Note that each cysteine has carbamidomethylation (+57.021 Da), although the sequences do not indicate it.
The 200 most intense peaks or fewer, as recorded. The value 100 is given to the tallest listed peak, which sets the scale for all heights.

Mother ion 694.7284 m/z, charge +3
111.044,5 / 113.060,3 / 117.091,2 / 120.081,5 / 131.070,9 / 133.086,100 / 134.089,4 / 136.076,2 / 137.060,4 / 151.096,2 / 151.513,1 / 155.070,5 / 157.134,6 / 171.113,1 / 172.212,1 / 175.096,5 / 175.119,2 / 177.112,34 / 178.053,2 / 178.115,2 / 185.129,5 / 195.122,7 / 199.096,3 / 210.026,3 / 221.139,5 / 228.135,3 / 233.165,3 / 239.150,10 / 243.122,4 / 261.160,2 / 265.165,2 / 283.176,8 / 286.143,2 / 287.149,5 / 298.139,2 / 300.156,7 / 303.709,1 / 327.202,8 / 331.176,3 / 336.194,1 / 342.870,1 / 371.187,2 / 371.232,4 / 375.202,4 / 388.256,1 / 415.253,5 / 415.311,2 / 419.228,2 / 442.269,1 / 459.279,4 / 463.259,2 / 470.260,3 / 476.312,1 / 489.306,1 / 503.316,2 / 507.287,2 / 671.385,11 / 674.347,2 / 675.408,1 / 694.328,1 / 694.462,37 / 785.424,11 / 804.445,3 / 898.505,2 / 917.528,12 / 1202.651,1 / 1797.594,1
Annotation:
175.12  y1
671.39  y6
336.19  y6(2+)
785.42  y7
898.51  y8
261.16  b2
674.35  b6
233.17  a2
120.08  F immonium
Likeliest peptide: FLADQVIVLNALNPQIASR (prob. 90%)
Mods: none
Elemental formula: C94H156N26O27
Calculated mass: 2081.1633 Da
Intensity explained: 10%
Bonds covered: 6 of 18
Observed mass: 2081.163 Da
Residues the ladder does not order: F1-L2, A3-V6, I7-A11, P14-S18

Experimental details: The proteins had been digested by trypsin. MS/MS acquired on Orbitrap Fusion. These are deconvoluted peaks, so an ion of higher charge, the precursor included, can appear at its 1+ m/z.